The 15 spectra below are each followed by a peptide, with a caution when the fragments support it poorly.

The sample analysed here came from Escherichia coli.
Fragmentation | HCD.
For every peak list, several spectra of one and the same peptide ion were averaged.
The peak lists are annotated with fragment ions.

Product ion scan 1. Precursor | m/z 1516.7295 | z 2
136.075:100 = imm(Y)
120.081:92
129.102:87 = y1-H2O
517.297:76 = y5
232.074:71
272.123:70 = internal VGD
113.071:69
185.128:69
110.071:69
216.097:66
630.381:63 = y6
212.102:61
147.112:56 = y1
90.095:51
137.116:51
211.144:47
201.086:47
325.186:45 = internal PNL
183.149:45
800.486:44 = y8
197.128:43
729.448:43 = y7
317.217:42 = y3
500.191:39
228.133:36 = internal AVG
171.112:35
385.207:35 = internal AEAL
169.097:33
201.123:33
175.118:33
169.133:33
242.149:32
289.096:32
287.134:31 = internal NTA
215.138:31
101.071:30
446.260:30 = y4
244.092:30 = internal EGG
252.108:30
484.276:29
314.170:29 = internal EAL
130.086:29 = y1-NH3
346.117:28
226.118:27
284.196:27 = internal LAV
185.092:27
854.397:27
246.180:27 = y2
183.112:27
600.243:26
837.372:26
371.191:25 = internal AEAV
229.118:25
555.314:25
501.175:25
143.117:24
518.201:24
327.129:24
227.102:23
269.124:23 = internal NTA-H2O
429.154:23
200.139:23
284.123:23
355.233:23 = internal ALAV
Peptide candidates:
1) (succ)-MNTAVGDEGGYAPNLGSNAEALAVIAEAVK (confidence 0.90)
Mods: succinylation on the N-terminus
Bond coverage: 8 of 29

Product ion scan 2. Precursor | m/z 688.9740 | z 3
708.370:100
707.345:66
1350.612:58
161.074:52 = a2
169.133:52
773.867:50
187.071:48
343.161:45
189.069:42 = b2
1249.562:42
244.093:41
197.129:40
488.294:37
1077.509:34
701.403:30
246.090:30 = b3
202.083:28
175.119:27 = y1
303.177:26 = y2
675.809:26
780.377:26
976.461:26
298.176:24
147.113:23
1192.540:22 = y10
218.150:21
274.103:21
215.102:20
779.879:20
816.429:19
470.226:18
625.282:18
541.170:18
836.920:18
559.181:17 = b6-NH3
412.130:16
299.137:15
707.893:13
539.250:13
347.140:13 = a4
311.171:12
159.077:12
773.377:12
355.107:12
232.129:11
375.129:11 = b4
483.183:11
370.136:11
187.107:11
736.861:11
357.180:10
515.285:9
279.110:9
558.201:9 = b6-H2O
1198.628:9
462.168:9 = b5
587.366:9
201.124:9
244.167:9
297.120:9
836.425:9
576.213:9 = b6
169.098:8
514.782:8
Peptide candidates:
1) GMGESNPVTGNTC(cm)DNVKQR (confidence 0.90)
Mods: carboxymethylation on C13
Bond coverage: 8 of 18

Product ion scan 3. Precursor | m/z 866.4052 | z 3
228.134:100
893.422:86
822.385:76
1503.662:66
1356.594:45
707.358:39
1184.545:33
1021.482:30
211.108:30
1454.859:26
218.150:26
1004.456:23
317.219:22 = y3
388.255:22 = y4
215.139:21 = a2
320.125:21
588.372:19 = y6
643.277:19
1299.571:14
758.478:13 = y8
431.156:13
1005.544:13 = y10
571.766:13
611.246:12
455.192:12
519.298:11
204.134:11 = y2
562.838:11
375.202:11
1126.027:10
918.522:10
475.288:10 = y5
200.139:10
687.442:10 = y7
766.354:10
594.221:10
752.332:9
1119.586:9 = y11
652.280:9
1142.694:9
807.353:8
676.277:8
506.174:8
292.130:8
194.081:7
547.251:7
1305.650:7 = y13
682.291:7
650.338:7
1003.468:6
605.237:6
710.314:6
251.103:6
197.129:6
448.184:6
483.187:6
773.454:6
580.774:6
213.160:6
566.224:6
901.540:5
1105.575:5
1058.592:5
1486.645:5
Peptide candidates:
1) EIGYVHS(prop)DMGFDANSC(cam)AVLSAIGK (confidence 0.90)
Mods: propionylation on S7 and carbamidomethylation on C16
Bond coverage: 10 of 23

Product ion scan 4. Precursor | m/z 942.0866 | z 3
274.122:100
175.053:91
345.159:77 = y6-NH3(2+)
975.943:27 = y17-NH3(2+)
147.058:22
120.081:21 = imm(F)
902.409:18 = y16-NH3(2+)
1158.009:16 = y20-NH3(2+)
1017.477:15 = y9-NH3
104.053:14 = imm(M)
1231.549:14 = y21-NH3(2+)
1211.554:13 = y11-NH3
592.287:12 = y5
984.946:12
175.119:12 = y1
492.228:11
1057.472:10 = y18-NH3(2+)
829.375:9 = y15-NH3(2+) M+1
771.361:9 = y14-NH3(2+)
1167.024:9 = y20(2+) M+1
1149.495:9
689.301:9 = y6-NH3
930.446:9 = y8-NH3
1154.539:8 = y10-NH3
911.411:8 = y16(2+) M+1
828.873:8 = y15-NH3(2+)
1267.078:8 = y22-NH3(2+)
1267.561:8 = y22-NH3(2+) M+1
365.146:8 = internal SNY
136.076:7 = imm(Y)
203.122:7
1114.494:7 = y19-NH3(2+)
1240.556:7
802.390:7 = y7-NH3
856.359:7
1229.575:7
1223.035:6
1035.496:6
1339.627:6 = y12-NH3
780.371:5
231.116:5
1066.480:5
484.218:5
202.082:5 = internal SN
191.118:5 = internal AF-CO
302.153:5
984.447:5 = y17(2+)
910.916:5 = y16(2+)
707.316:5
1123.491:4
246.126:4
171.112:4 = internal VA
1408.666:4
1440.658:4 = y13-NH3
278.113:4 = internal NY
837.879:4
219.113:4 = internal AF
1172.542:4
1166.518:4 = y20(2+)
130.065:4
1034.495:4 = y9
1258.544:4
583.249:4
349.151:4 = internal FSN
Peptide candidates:
1) M(co2)VAFSNYFFDTTQGHSQINGC(cam)TVR (confidence 0.90)
Mods: carboxylation on M1 and carbamidomethylation on C21
Bond coverage: 6 of 23

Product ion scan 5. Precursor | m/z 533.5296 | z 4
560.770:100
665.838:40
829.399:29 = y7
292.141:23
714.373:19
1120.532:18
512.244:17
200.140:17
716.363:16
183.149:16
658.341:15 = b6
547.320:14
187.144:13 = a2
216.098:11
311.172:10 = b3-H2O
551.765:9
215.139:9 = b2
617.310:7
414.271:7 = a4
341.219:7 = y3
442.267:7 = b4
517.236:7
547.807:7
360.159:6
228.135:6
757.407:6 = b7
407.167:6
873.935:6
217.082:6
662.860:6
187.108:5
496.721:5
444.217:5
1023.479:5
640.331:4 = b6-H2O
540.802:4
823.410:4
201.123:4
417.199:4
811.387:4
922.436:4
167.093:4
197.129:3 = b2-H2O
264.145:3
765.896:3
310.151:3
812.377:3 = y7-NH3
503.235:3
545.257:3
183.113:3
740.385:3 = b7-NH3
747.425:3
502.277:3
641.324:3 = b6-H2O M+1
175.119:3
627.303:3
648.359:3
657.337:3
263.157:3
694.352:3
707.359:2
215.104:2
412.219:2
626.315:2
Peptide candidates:
1) ITNITDVTPIPHNGC(cm)RPPK (confidence 0.90)
Mods: carboxymethylation on C15
Bond coverage: 6 of 18

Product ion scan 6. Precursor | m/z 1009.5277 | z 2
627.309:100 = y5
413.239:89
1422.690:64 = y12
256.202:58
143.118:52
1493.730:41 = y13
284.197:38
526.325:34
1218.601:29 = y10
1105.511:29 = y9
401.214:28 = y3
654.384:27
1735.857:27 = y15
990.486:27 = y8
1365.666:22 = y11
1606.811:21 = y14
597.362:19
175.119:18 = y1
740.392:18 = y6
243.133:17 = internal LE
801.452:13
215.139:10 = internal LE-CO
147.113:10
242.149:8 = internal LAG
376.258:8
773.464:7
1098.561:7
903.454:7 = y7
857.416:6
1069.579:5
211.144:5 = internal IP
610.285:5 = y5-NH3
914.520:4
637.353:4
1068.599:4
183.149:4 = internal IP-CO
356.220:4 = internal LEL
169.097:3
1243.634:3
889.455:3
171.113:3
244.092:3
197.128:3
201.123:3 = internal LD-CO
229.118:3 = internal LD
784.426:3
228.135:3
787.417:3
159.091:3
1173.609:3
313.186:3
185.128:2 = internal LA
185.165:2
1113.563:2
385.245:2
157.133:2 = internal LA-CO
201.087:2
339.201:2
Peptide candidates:
1) (prop)-ILELAGFLDSYIPEPER (confidence 0.99)
Mods: propionylation on the N-terminus
Bond coverage: 13 of 16

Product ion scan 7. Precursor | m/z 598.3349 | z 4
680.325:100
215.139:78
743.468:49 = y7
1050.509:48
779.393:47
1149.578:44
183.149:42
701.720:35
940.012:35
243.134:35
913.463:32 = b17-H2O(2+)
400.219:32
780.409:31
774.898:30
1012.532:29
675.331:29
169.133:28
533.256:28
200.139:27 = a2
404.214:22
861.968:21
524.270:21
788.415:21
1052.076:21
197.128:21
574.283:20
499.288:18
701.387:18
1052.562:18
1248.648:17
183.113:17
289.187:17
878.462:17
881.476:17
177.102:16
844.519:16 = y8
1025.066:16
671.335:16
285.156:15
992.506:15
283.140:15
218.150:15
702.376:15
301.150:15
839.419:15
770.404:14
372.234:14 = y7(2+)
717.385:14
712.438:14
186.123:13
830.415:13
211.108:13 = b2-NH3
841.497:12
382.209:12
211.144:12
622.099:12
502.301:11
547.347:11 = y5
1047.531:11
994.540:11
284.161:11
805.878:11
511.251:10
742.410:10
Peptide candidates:
1) INLGIGVYK(cm)DETGKTPVLTSVK (confidence 0.60)
2) something else (confidence 0.40)

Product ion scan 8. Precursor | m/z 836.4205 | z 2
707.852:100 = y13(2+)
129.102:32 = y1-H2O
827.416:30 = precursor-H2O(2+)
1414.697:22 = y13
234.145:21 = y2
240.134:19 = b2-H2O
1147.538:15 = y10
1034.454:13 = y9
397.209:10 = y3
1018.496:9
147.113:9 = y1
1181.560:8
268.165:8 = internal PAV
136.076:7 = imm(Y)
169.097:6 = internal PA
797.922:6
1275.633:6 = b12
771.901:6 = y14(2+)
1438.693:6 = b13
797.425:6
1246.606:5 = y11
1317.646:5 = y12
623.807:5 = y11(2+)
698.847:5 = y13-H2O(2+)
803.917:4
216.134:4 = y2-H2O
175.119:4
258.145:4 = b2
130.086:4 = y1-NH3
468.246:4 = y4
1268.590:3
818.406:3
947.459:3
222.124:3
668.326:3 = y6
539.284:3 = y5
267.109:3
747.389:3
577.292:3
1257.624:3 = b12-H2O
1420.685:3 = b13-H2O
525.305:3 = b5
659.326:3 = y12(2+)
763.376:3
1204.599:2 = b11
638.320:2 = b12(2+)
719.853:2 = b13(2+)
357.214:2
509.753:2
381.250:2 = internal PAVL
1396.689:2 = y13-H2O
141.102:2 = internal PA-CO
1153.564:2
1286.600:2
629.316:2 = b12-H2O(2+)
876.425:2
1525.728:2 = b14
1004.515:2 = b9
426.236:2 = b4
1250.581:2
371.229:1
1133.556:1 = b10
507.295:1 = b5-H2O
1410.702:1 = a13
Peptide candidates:
1) EKPAVLGH(cam)DEAAYSK (confidence 0.85)
2) EKPAVLGHD(cam)EAAYSK (confidence 0.10)
The site of the modification is ambiguous.
Mods: carbamidomethylation on H8
Bond coverage: 12 of 14

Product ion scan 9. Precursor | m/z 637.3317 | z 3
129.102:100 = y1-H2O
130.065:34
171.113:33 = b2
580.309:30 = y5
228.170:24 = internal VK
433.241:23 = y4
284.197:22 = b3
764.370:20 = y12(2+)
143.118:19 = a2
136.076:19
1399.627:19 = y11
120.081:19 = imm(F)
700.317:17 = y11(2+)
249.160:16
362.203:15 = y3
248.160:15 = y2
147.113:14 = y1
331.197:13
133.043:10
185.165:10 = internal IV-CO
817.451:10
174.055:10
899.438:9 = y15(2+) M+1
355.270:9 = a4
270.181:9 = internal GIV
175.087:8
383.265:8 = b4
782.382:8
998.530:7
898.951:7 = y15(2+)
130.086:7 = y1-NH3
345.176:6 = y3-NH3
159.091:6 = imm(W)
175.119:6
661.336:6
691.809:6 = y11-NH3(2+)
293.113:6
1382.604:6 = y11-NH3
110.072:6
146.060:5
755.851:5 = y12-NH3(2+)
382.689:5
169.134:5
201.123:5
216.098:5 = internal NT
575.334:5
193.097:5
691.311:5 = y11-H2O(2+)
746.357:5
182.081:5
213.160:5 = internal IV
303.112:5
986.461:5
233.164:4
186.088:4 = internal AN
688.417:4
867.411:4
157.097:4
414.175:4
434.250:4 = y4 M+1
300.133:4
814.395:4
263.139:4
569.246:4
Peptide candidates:
1) LGIVKPW(triox)NSTWFANTK (confidence 0.99)
Mods: trioxidation on W7
Bond coverage: 10 of 15

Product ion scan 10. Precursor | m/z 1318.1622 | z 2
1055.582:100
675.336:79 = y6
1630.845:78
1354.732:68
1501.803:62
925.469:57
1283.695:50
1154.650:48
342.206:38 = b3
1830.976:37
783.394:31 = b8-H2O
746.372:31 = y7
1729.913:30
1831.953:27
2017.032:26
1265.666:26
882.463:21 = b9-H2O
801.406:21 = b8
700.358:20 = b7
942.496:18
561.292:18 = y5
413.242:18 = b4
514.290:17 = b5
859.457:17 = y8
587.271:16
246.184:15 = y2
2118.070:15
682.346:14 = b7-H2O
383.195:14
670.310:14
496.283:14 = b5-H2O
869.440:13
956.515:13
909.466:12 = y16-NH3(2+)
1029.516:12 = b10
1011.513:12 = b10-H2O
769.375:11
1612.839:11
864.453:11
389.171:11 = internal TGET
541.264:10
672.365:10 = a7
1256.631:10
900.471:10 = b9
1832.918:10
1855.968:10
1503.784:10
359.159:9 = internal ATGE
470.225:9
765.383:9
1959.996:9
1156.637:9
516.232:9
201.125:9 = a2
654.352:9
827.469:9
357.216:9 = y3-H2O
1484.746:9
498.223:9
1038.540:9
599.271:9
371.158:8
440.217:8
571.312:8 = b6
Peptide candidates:
1) LDIATGETVEFAEVLM(cam)IANGEEVK (confidence 0.95)
Mods: carbamidomethylation on M16
Bond coverage: 13 of 23

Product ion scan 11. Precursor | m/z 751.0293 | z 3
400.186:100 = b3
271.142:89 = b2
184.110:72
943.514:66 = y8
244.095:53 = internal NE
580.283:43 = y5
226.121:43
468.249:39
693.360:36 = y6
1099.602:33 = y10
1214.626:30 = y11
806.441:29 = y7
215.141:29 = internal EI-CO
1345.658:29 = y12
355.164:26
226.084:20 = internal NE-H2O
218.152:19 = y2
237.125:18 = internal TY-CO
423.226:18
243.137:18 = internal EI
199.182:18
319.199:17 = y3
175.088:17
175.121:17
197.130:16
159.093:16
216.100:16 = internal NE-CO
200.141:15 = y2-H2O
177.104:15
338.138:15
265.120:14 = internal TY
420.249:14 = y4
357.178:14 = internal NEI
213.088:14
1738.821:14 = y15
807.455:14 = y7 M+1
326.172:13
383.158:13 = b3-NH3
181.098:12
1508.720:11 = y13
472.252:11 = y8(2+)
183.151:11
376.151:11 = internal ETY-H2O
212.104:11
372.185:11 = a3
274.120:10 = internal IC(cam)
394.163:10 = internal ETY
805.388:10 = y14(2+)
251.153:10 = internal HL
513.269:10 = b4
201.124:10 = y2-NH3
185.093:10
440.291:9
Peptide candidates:
1) (cam)-VNEIETYMDGVHLIC(cam)TTAK (confidence 0.99)
Mods: carbamidomethylation on the N-terminus and carbamidomethylation on C15
Bond coverage: 15 of 18

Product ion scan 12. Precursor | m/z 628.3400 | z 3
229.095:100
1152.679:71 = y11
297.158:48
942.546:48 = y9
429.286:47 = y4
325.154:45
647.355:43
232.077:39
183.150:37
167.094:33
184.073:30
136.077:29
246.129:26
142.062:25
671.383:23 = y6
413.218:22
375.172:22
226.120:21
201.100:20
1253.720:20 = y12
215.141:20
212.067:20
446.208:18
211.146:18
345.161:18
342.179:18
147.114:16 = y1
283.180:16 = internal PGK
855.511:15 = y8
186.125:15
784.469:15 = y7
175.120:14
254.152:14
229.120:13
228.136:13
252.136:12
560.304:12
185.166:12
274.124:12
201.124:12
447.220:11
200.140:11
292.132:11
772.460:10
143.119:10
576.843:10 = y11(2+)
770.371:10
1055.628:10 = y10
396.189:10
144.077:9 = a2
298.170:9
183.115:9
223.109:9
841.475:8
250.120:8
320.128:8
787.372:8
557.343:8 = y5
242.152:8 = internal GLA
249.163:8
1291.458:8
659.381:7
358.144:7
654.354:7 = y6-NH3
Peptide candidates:
1) NGLAC(cm)ITPISALNQPGKK (confidence 0.98)
Mods: carboxymethylation on C5
Bond coverage: 10 of 17

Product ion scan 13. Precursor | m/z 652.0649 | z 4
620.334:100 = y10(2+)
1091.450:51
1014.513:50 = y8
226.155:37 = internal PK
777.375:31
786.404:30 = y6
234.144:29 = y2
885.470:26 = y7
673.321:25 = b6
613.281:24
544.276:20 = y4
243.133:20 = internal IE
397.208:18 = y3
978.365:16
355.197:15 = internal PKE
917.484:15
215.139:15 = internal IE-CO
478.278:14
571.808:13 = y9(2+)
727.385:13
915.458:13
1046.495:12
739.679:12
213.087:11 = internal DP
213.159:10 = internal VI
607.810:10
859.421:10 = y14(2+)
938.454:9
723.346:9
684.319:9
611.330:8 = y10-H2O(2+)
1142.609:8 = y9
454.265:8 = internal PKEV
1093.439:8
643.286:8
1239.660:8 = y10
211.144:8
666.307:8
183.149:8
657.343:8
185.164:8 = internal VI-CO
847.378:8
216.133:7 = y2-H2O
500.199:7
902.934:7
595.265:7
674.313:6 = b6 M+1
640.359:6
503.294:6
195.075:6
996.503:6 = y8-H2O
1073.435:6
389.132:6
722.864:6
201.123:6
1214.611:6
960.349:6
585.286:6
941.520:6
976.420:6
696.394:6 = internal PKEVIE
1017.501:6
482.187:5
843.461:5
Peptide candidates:
1) GLIEEMAS(cam)AYEDPKEVIEFYSK (confidence 0.90)
Mods: carbamidomethylation on S8
Bond coverage: 10 of 21

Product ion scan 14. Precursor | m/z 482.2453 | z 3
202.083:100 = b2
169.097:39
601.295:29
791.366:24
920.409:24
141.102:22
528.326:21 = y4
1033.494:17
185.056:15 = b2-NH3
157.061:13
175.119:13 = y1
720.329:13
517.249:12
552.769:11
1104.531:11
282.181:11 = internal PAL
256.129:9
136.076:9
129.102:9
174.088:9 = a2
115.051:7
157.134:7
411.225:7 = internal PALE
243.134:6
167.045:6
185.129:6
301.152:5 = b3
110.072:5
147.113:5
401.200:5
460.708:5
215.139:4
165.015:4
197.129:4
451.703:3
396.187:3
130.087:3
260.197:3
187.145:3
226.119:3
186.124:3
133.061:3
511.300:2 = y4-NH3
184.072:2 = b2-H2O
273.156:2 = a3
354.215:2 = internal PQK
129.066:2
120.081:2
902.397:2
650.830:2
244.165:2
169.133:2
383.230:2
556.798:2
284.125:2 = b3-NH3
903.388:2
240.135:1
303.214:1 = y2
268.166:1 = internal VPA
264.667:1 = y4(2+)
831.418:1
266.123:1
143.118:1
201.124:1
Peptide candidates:
1) SNVPALEAC(diox)PQKR (confidence 0.90)
Mods: dioxidation on C9
Bond coverage: 5 of 12

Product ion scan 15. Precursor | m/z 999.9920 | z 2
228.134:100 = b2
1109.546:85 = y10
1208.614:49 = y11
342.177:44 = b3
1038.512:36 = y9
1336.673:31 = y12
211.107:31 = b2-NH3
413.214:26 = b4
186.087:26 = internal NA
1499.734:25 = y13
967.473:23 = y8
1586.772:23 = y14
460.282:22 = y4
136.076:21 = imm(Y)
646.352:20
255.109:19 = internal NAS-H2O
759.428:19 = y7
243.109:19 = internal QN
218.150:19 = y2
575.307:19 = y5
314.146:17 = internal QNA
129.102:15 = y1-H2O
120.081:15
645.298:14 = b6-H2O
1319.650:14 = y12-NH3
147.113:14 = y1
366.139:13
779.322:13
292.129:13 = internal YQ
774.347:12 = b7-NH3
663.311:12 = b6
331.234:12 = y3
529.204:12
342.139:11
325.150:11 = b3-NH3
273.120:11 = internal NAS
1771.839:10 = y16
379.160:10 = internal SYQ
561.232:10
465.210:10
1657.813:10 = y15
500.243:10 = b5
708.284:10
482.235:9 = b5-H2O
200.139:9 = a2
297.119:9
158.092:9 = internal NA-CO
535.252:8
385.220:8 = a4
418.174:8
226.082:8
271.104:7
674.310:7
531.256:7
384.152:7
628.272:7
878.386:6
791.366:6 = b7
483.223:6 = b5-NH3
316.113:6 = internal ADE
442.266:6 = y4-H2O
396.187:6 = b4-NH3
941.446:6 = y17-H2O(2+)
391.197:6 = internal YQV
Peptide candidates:
1) VQNASYQVAAY(no2)LADEIAK (confidence 0.99)
Mods: nitration on Y11
Bond coverage: 15 of 17